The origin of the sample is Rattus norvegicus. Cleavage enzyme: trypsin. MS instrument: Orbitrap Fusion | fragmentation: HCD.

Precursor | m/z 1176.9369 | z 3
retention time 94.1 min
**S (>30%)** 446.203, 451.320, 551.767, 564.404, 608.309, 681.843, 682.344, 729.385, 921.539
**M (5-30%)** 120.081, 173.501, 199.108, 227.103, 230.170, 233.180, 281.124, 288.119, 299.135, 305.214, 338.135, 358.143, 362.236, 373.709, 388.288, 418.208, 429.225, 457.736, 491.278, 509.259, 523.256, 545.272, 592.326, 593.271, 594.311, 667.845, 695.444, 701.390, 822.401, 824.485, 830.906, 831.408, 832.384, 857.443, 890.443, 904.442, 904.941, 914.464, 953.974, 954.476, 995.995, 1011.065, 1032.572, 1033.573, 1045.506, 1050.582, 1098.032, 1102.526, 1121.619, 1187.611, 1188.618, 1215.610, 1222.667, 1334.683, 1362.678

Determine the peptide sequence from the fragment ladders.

A neutral mass of 3527.789 Da follows from the precursor at m/z 1176.9369 with charge 3+.

Stepping through the y ions from the C-terminus, beginning from water plus a proton (19.018):
y1 451.320: +432.302 = K(+304.21)
y2 564.404: +113.084 = L/I
y3 695.444: +131.040 = M
y4 824.485: +129.041 = E
y5 921.539: +97.054 = P
y6 1050.582: +129.043 = E
y7 1121.619: +71.037 = A
y8 1222.667: +101.048 = T
How far from the last y ion to MH+? 2306.13 = a stretch that the mass alone does not identify

Beginning at a proton (1.007), read the b ions from the N-terminus:
b1 362.236: +361.229 = G with the terminal +304.21
b2 491.278: +129.042 = E
b3 592.326: +101.048 = T
b4 729.385: +137.059 = H
b5 857.443: +128.058 = Q
b6 914.464: +57.021 = G
b7 1045.506: +131.042 = M
b8 1102.526: +57.020 = G
b9 1215.610: +113.084 = L/I
b10 1362.678: +147.068 = F

b 1362.678 plus y 1222.667 differs from the neutral mass plus two protons by 944.46 = a stretch that the mass alone does not identify

Reading, N- to C-terminus: (tmtpro)-GETHQGMGLF(944.46 Da)TAEPEMLK(tmtpro) (unresolved stretches are given as masses). L = Leu or Ile.

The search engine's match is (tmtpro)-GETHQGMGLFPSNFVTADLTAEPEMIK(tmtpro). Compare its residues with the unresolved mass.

Gap 944.46 -> PSNFVTADL (944.460)
Calculated mass 3527.793 Da; observed 3527.789 Da.

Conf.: 99%
Peak identities: y1 = 451.32; y5 = 921.54; b8^2+ = 551.77; b9^2+ = 608.31; b10^2+ isotope = 682.34; b4 = 729.39; y2 = 564.40; FPSN internal = 446.20; b10^2+ = 681.84; b10 = 1362.68; b6^2+ = 457.74; y3 = 695.44; b14^2+ isotope = 904.94; b9 = 1215.61; b5 = 857.44; PSN internal = 299.14; b5^2+ = 429.23; b13^2+ isotope = 831.41; b3 = 592.33; b7 = 1045.51; EP internal = 227.10; b7^2+ = 523.26; PEM internal = 358.14; b2 = 491.28; b14^2+ = 904.44; b13^2+ = 830.91; b8 = 1102.53; intact tag = 305.21; y6 = 1050.58; b6 = 914.46; PSNFV internal = 545.27; a4 = 701.39; b15^2+ isotope = 954.48; y7 = 1121.62; b13-17^2+ = 822.40; a9 isotope = 1188.62; y4 = 824.49; a10 = 1334.68; y8 = 1222.67; a9 = 1187.61; PSN-18 internal = 281.12; y6-18 isotope = 1033.57; TAD internal = 288.12; EP-28 internal = 199.11; y6-18 = 1032.57; b1 = 362.24; b15^2+ = 953.97; imm(F) = 120.08